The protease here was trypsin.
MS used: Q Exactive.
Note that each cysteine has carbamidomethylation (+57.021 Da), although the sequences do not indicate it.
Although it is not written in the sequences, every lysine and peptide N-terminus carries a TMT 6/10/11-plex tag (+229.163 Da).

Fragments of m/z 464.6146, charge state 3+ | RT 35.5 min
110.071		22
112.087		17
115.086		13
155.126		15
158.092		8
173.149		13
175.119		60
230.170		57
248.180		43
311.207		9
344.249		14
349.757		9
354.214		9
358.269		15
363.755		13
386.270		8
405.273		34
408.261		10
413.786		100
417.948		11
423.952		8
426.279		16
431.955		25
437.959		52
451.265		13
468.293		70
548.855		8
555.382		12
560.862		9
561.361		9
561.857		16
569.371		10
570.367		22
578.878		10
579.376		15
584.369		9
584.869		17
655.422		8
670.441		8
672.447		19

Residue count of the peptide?
7 amino acid residues.

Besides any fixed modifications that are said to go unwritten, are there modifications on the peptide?
Yes, this peptide has phosphorylation on T3.

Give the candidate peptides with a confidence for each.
{"RKT[Phospho]PPVR": "95%"}

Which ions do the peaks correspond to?
175.119 -> y_1 | 468.293 -> y_4 | 386.270 -> b_1 | 158.092 -> y_1-NH3 | 354.214 -> y_3-NH3 | 451.265 -> y_4-NH3 | 363.755 -> b_2-NH3^2+ | 413.786 -> b_3-H3PO4^2+ | 358.269 -> a_1 | 431.955 -> prec-H3PO4^3+ | 112.087 -> immonium R-NH3 | 230.170 -> tag ion